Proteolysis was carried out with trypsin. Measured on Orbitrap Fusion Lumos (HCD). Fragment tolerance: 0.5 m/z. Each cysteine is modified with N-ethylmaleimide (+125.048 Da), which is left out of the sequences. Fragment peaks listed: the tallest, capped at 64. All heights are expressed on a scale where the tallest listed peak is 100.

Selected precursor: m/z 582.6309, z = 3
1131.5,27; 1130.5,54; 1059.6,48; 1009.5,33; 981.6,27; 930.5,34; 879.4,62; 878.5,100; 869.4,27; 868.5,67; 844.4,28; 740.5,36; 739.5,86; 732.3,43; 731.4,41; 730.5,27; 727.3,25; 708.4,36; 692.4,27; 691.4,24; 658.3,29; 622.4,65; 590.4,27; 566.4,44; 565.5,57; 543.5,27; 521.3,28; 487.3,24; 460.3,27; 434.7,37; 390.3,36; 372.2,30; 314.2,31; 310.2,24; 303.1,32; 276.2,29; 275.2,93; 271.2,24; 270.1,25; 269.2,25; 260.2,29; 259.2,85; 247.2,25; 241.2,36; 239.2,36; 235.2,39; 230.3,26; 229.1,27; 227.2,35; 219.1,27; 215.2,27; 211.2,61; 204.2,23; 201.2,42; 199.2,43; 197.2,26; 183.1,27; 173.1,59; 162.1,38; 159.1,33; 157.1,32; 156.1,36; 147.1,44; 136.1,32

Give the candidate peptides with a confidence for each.
[Acetyl]-IFSIIAEGEM[Oxidation]HEAIK
Posterior probability: 0.90

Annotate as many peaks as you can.
147.1 -> y1, 260.2 -> y2, 460.3 -> y4, 930.5 -> y8, 1059.6 -> y9, 1130.5 -> y10, 622.4 -> y11²⁺, 156.1 -> b1, 303.1 -> b2, 390.3 -> b3, 708.4 -> b12²⁺, 727.3 -> y6-NH3, 521.3 -> y9-H2O²⁺, 372.2 -> b3-H2O, 275.2 -> a2, 1131.5 -> y10+i

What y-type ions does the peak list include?
y1, y2, y4, y8, y9, y10 and y11.

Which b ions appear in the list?
b1, b2, b3 and b12.

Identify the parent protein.
Importin-5 (IPO5, O00410, Homo sapiens), residues 1038 to 1052; it is shared, with other genes numbering 1.

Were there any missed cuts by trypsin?
There are none.